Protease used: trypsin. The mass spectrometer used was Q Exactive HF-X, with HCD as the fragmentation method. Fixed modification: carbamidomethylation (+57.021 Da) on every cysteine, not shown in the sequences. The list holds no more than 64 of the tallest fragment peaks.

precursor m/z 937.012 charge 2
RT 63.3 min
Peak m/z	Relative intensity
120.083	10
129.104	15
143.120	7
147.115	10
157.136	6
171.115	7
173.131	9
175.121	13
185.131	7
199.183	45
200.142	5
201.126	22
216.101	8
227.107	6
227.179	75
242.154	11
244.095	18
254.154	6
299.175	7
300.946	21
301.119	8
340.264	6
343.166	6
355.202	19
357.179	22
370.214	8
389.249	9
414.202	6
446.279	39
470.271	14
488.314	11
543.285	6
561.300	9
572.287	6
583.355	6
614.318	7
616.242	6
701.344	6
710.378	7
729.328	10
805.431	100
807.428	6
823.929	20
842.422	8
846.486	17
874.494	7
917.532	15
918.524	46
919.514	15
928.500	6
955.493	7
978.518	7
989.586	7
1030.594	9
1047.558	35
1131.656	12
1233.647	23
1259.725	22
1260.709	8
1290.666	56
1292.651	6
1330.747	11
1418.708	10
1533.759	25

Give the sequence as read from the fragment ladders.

For the precursor at m/z 937.012 in charge state 2+, the neutral mass is 1872.009 Da.

y series, reading in from the C-terminus, initial value water plus a proton (19.018):
y1 175.121: +156.103 = R
y3 389.249: +214.128 = perhaps L/I + T (order unknown)
y4 446.279: +57.030 = G
y5 561.300: +115.021 = D
y7 805.431: +244.131 = perhaps F + P, or L/I + M (order unknown)
y8 918.524: +113.093 = L/I
y9 1047.558: +129.034 = E
y10 1233.647: +186.089 = W
y11 1290.666: +57.019 = G
y12 1418.708: +128.042 = Q
Going from the last y ion to the whole peptide (MH+): 454.31 = a stretch of undetermined residues

We read the b series from the N-terminus, starting from a proton (1.007):
b2 227.179: +226.172 = possibly L/I + L/I
b3 340.264: +113.085 = L/I
b5 583.355: +243.091 = perhaps D + Q, or E + N, or G + W (order unknown)
b? 955.493: +372.138 = a stretch of undetermined residues

From b 340.264, y 1418.708 and the neutral mass: 115.05 = a stretch of undetermined residues

So far the sequence reads <gap 226.172>L<gap 115.05>QGWEL<gap 244.131>DG<gap 214.128>R, with masses in place of the unread parts. L stands for leucine or isoleucine, which have the same mass.

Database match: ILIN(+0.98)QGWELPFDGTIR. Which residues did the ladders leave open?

IL accounts for the 226.172 gap (calc. 226.168).
N(+0.98) accounts for the 115.05 gap (calc. 115.027).
PF accounts for the 244.131 gap (calc. 244.121).
TI accounts for the 214.128 gap (calc. 214.132).
The whole peptide comes to 1871.978 Da, against 1872.009 measured.

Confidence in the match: high, 95%
Interpreted peaks:
175.121,y1 +R
389.249,y3 +TI
446.279,y4 +G
561.300,y5 +D
805.431,y7 +PF
918.524,y8 +L
1047.558,y9 +E
1233.647,y10 +W
1290.666,y11 +G
1418.708,y12 +Q
1533.759,y13 +N(+0.98)
823.929,y14(2+) +I
227.179,b2 +IL
340.264,b3 +I
583.355,b5 +N(+0.98)Q
955.493,b8 +GWE
543.285,y5-H2O
701.344,y12-NH3(2+)
199.183,a2
928.500,p-NH3(2+)
216.101,int N(+0.98)Q-CO
244.095,int N(+0.98)Q
301.119,int N(+0.98)QG
357.179,int IN(+0.98)Q
414.202,int IN(+0.98)QG
470.271,int LIN(+0.98)Q
120.083,imm F